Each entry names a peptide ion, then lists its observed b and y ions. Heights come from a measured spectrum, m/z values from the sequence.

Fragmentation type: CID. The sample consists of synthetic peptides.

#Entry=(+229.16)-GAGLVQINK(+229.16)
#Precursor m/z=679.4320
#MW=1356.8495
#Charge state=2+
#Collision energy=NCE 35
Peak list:
287.192   172 b1
358.229   258 b2
376.276   396 y1
415.250   482 b3
415.768   241 y5 2+
472.311   52 y6 2+
490.319   810 y2
500.821   344 y7 2+
528.334   930 b4
536.340   69 y8 2+
603.403   758 y3
627.403   999 b5
731.461   740 y4
755.461   689 b6
830.530   500 y5
868.545   327 b7
943.614   344 y6
982.588   138 b8
1000.635   362 y7
1071.672   69 y8

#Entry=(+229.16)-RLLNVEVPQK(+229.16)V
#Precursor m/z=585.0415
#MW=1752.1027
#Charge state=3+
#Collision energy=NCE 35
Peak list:
350.731   390 y4 2+
363.745   40 b4 2+
386.271   10 b1
400.266   40 y5 2+
413.279   50 b5 2+
464.787   20 y6 2+
475.344   230 y2
477.800   849 b6 2+
499.355   20 b2
514.321   50 y7 2+
527.335   999 b7 2+
571.343   20 y8 2+
603.403   80 y3
639.890   50 b9 2+
700.456   889 y4
726.482   20 b4
799.524   210 y5
825.551   20 b5
928.567   20 y6
954.593   170 b6
1053.662   180 b7

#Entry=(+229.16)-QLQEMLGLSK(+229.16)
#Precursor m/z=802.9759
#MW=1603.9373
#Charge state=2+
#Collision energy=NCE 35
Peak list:
358.229   509 b1
376.276   250 y1
463.308   470 y2
471.313   370 b2
576.392   190 y3
599.371   450 b3
633.413   999 y4
728.414   799 b4
746.497   579 y5
859.455   759 b5
877.538   649 y6
972.539   659 b6
1006.580   490 y7
1029.560   430 b7
1134.639   430 y8
1142.644   390 b8
1229.676   190 b9
1247.723   679 y9

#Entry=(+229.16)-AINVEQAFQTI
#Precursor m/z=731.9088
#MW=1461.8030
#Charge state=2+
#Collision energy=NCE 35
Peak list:
233.150   105 y2
301.207   263 b1
361.208   316 y3
414.291   473 b2
508.277   210 y4
528.334   210 b3
579.314   158 y5
627.403   263 b4
707.372   263 y6
756.445   316 b5
836.415   158 y7
884.504   421 b6
955.541   999 b7
1049.526   53 y9
1102.609   999 b8
1230.668   368 b9

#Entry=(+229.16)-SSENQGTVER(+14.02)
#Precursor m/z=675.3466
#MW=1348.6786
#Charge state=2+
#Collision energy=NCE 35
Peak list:
189.135   30 y1
288.161   30 y5 2+
317.202   170 b1
318.177   50 y2
352.190   20 y6 2+
404.234   130 b2
409.212   20 y7 2+
417.246   90 y3
518.293   110 y4
533.277   579 b3
575.315   320 y5
647.320   949 b4
703.373   90 y6
775.378   330 b5
817.416   629 y7
832.400   200 b6
933.448   350 b7
946.459   140 y8
1032.516   400 b8
1033.491   440 y9
1161.558   999 b9

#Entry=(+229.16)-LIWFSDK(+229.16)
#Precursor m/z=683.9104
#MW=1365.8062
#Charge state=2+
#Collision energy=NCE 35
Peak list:
343.254   709 b1
376.276   999 y1
456.338   619 b2
491.303   160 y2
578.335   270 y3
642.418   240 b3
725.403   420 y4
789.486   210 b4
876.518   110 b5
911.482   889 y5
991.545   919 b6
1024.567   709 y6

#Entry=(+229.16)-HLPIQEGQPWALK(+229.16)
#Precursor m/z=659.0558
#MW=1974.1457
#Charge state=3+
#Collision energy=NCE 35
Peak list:
376.276   250 y1
409.758   50 b5 2+
422.268   999 y5 2+
474.279   140 b6 2+
480.313   70 b2
486.297   30 y6 2+
489.360   280 y2
502.790   80 b7 2+
514.808   10 y7 2+
560.397   290 y3
566.819   989 b8 2+
579.329   30 y8 2+
615.346   80 b9 2+
643.359   50 y9 2+
690.450   50 b4
699.901   30 y10 2+
708.385   140 b10 2+
743.904   240 b11 2+
746.476   80 y4
748.427   50 y11 2+
800.446   310 b12 2+
804.969   10 y12 2+
818.509   60 b5
843.529   639 y5
947.551   30 b6
971.588   10 y6
1004.573   40 b7
1028.609   30 y7
1132.631   410 b8
1157.652   10 y8

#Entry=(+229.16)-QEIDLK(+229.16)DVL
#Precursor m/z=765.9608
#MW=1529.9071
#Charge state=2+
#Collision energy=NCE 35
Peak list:
358.229   40 b1
487.271   90 b2
587.350   10 y8 2+
593.366   60 b6 2+
600.355   40 b3
650.879   999 b7 2+
700.414   270 b8 2+
703.455   40 y4
715.382   280 b4
816.539   240 y5
828.466   30 b5
931.566   50 y6
1044.650   60 y7
1173.693   40 y8

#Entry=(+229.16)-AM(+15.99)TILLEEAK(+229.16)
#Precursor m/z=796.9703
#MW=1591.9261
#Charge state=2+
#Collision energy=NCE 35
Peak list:
301.207   260 b1
376.276   619 y1
447.313   999 y2
448.243   220 b2
466.287   40 y6 2+
522.829   10 y7 2+
549.290   300 b3
576.355   819 y3
646.870   10 y9 2+
662.374   539 b4
705.398   809 y4
775.459   669 b5
818.482   699 y5
888.543   490 b6
931.566   999 y6
1017.585   539 b7
1044.650   410 y7
1145.698   390 y8
1146.628   669 b8
1217.665   250 b9
1292.733   180 y9

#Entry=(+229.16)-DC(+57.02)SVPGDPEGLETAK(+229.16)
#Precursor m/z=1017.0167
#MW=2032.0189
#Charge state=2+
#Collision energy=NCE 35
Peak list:
345.197   30 b1
376.276   30 y1
447.313   20 y2
505.228   40 b2
548.361   60 y3
592.260   160 b3
671.856   10 y11 2+
677.403   30 y4
691.328   350 b4
790.487   10 y5
845.402   20 b6
847.509   110 y6
960.429   879 b7
1073.604   999 y8
1186.525   40 b9
1188.631   30 y9
1245.652   10 y10
1342.705   350 y11
1441.774   10 y12
1485.673   20 b12
1688.836   10 y14

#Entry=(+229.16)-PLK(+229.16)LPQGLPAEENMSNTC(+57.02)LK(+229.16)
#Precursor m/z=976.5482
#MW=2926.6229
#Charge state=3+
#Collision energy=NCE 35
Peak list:
375.723   17 y4 2+
376.276   237 y1
399.286   68 b3 2+
440.307   68 b2
455.828   186 b4 2+
476.260   34 y6 2+
489.360   85 y2
504.355   68 b5 2+
541.780   51 y7 2+
568.384   220 b6 2+
596.895   406 b7 2+
649.390   152 y3
653.437   999 b8 2+
663.323   34 y9 2+
701.963   135 b9 2+
727.844   68 y10 2+
737.482   271 b10 2+
750.438   186 y4
763.363   102 y11 2+
797.565   186 b3
802.003   356 b11 2+
811.889   390 y12 2+
864.481   186 y5
866.524   390 b12 2+
868.431   152 y13 2+
896.942   135 y14 2+
910.649   423 b4
923.546   525 b13 2+
951.513   643 y6
960.971   356 y15 2+
989.066   119 b14 2+
1007.702   51 b5
1009.498   135 y16 2+
1032.582   119 b15 2+
1066.040   51 y17 2+
1082.554   152 y7
1089.603   220 b16 2+
1135.760   102 b6
1140.127   102 b17 2+
1192.782   102 b7
1196.596   237 y8
1220.142   102 b18 2+
1244.669   203 y18 2+
1276.684   254 b19 2+
1301.211   34 y19 2+
1305.866   508 b8
1325.639   119 y9
1454.682   102 y10
1473.956   34 b10
1525.719   17 y11
1602.998   17 b11
1622.772   372 y12
1732.041   17 b12
1735.856   17 y13
1792.877   51 y14

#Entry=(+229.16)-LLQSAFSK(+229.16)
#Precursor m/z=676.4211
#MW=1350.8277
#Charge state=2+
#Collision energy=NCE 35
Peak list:
343.254   809 b1
376.276   250 y1
456.338   709 b2
463.308   470 y2
584.397   809 b3
610.376   579 y3
671.429   50 b4
681.413   160 y4
742.466   350 b5
768.445   959 y5
889.534   330 b6
896.504   709 y6
976.567   190 b7
1009.588   999 y7